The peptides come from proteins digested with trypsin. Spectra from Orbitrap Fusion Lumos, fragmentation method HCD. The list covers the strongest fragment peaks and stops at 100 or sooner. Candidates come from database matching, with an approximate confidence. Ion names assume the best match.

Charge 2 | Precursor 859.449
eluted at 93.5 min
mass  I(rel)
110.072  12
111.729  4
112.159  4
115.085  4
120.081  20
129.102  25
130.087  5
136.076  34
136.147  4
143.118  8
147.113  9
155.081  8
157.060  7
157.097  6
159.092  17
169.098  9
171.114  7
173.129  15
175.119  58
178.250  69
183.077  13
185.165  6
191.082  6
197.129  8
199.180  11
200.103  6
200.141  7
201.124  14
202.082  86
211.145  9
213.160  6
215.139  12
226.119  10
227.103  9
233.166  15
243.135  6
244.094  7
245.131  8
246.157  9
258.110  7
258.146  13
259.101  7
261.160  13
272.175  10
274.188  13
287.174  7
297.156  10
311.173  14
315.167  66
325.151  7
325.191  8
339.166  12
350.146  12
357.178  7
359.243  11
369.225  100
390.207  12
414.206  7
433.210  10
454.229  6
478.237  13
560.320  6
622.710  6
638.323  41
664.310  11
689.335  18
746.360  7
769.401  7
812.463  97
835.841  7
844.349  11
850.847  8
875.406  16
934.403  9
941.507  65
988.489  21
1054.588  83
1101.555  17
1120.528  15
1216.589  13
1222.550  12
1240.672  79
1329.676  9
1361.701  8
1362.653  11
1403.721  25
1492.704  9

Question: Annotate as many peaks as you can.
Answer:
ion	m/z
y7	812.463
b2	202.082
y9	1054.588
y10	1240.672
b3	315.167
y8	941.507
y1	175.119
imm Y	136.076
imm W	159.092
internal-QVE-H2O	339.166
internal-IE-CO	215.139
b5	664.310
y3	359.243
b3-H2O	297.156
internal-PQ	226.119
internal-EP	227.103
y2	246.157
internal-PQV	325.191
a3	287.174
internal-QVE	357.178
internal-EPQV	454.229
internal-IE	243.135

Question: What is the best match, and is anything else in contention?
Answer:
  SNLYWIEPQVELAR (0.99)

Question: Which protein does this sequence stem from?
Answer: Acetylornithine aminotransferase (argD, Q2RG65), residues 75 to 88 (shared; other genes: 1).

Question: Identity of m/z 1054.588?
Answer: The signal at m/z 1054.588 corresponds to y9, namely the last 9 residues (IEPQVELAR), charge 1+.